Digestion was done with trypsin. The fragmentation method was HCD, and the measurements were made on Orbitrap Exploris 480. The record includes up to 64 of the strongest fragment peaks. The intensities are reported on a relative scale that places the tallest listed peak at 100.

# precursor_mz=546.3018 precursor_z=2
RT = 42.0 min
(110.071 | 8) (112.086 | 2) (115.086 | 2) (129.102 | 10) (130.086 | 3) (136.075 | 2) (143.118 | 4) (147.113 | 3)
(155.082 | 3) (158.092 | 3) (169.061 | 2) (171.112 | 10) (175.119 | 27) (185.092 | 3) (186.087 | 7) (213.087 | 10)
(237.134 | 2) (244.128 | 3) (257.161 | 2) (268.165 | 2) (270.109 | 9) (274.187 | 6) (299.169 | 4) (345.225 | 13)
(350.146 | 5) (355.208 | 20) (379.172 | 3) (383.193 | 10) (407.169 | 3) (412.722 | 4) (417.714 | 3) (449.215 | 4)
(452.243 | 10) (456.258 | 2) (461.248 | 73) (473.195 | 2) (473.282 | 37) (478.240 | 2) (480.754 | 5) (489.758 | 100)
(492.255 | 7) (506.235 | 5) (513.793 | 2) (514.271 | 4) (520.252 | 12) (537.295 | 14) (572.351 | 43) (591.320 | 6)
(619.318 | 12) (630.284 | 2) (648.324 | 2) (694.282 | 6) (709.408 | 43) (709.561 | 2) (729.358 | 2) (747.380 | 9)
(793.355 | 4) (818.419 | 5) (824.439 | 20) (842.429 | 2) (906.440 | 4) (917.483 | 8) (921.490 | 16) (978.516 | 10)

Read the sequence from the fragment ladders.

Precursor neutral mass is 1090.589 Da (m/z 546.3018, charge state 2+).

y series, C-terminal end first, starting from the mass of water plus a proton (19.018):
y1 175.119: +156.101 = R
y2 274.187: +99.068 = V
y3 345.225: +71.038 = A
y4 473.282: +128.057 = Q
y5 572.351: +99.069 = V
y6 709.408: +137.057 = H
y7 824.439: +115.031 = D
y8 921.490: +97.051 = P
y9 978.516: +57.026 = G
Difference between MH+ and the last y ion: 113.08 = L/I

The b-ion series, read from the N-terminus, with a start of 1.007 (one proton):
b2 171.112: +170.105 = a gap that fits A + V, or G + L/I (order open)
b3 268.165: +97.053 = P
b4 383.193: +115.028 = D
b5 520.252: +137.059 = H
b6 619.318: +99.066 = V
b7 747.380: +128.062 = Q
b8 818.419: +71.039 = A
b9 917.483: +99.064 = V
Going from the last b ion to the whole peptide (MH+ minus water): 156.10 = R

The peptide assignment is LGPDHVQAVR, for which the calculated mass is 1090.588 Da. Caveat: nothing in these steps tells L from I.

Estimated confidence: 99%
Peaks accounted for: 175.119 = y1, 274.187 = y2, 345.225 = y3, 473.282 = y4, 572.351 = y5, 709.408 = y6, 355.208 = y6^2+, 824.439 = y7, 412.722 = y7^2+, 921.490 = y8, 461.248 = y8^2+, 978.516 = y9, 489.758 = y9^2+, 171.112 = b2, 268.165 = b3, 383.193 = b4, 520.252 = b5, 619.318 = b6, 747.380 = b7, 818.419 = b8, 917.483 = b9, 158.092 = y1-17, 257.161 = y2-17, 456.258 = y4-17, 452.243 = y8-18^2+, 480.754 = y9-18^2+, 143.118 = a2, 492.255 = a5, 591.320 = a6, 537.295 = precursor-18^2+, 155.082 = GP internal, 185.092 = PD-28 internal, 213.087 = PD internal, 237.134 = HV internal, 270.109 = GPD internal, 299.169 = VQA internal, 350.146 = PDH internal, 407.169 = GPDH internal, 449.215 = PDHV internal, 110.071 = imm. H, 112.086 = imm. R-17